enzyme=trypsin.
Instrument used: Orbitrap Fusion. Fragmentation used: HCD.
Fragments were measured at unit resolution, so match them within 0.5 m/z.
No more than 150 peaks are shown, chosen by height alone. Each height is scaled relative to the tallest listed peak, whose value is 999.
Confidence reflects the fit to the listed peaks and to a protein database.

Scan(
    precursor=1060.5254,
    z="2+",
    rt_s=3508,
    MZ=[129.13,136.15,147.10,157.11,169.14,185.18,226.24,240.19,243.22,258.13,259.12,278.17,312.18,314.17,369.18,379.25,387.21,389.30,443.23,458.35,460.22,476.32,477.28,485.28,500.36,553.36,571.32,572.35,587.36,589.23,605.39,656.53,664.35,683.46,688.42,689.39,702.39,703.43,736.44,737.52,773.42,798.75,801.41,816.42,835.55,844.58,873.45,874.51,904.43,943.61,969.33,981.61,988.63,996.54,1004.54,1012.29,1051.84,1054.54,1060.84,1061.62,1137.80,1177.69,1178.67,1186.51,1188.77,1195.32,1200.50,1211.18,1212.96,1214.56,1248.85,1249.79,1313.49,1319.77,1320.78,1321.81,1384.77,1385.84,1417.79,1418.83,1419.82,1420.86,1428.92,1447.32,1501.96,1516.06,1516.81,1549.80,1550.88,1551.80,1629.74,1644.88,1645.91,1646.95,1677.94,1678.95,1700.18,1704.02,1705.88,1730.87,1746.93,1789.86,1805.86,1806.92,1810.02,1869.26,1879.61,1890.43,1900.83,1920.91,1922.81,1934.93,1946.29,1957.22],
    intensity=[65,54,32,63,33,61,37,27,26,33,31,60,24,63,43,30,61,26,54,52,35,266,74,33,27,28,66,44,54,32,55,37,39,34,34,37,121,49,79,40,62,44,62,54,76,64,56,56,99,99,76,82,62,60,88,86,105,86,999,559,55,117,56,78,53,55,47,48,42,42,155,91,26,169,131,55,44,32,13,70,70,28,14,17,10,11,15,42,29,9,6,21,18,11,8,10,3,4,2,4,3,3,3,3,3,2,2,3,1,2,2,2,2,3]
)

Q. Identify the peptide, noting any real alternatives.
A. AIEEQMVAAKDVVMEPTMK
Match probability: 0.99

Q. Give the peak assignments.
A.
147.10	y1
278.17	y2
379.25	y3
476.32	y4
605.39	y5
736.44	y6
835.55	y7
1177.69	y10
1248.85	y11
1319.77	y12
1418.83	y13
1549.80	y14
1677.94	y15
904.43	y16^2+
185.18	b2
314.17	b3
443.23	b4
571.32	b5
702.39	b6
801.41	b7
943.61	b9
1384.77	b13
1644.88	b15
129.13	y1-18
458.35	y4-18
587.36	y5-18
553.36	b5-18
157.11	a2
773.42	a7
844.58	a8
1051.84	parent-18^2+
477.28	y4 M+1
703.43	b6 M+1
737.52	y6 M+1
1178.67	y10 M+1
1249.79	y11 M+1
1320.78	y12 M+1
1385.84	b13 M+1
1419.82	y13 M+1
1550.88	y14 M+1
1645.91	b15 M+1
1678.95	y15 M+1